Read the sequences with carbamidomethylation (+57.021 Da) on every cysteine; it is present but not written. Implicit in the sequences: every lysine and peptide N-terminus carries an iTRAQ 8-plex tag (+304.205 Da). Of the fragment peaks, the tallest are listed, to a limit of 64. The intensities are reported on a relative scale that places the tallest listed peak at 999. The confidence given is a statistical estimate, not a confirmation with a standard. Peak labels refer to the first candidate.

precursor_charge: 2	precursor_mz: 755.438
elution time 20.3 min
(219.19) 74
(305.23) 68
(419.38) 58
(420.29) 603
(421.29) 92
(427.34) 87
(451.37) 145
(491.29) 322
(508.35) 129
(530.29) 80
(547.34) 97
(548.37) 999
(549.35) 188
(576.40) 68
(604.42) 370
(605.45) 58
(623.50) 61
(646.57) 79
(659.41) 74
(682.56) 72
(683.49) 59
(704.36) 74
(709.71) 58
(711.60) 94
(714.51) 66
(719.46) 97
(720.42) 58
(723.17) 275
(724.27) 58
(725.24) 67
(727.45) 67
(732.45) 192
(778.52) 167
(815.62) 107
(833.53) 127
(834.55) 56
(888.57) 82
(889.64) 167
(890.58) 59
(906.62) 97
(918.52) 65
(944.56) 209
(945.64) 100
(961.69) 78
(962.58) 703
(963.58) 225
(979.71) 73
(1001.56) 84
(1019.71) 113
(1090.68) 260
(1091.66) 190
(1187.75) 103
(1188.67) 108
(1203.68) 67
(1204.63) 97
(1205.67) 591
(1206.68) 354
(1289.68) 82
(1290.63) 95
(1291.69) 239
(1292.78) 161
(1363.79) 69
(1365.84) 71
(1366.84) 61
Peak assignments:
- y1, 451.37
- y2, 548.37
- y4, 778.52
- y5, 906.62
- y6, 1019.71
- y7, 1090.68
- b1, 420.29
- b2, 491.29
- b3, 604.42
- b4, 732.45
- b5, 833.53
- b6, 962.58
- y3-H2O, 659.41
- y5-H2O, 888.57
- y5-NH3, 889.64
- y6-H2O, 1001.56
- b4-H2O, 714.51
- b6-H2O, 944.56
- a3, 576.40
- b1 isotope, 421.29
- y2 isotope, 549.35
- b3 isotope, 605.45
- b5 isotope, 834.55
- y5-NH3 isotope, 890.58
- b6-H2O isotope, 945.64
- b6 isotope, 963.58
- y7 isotope, 1091.66
Leading candidate: DALQTEPK
Match confidence: near certain
Modified residues: only the fixed ones
Chemical formula: C52[13C]14H112N16[15N]2O21
Calculated monoisotopic mass: 1508.8660 Da
Explained intensity: 58%
Cleavages seen: 7 of 7
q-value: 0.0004
Observed mass: 1508.861 Da

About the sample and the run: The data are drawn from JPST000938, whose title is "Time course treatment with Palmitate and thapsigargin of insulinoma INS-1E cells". This sample is of Rattus rattus origin. The sample: material: INS-1E insulinoma cells; strain: INS-1E. Protease: trypsin. Instrument: LTQ Orbitrap Velos; fragmentation: CID. Fragment masses are of low resolution, good to about 0.5 m/z.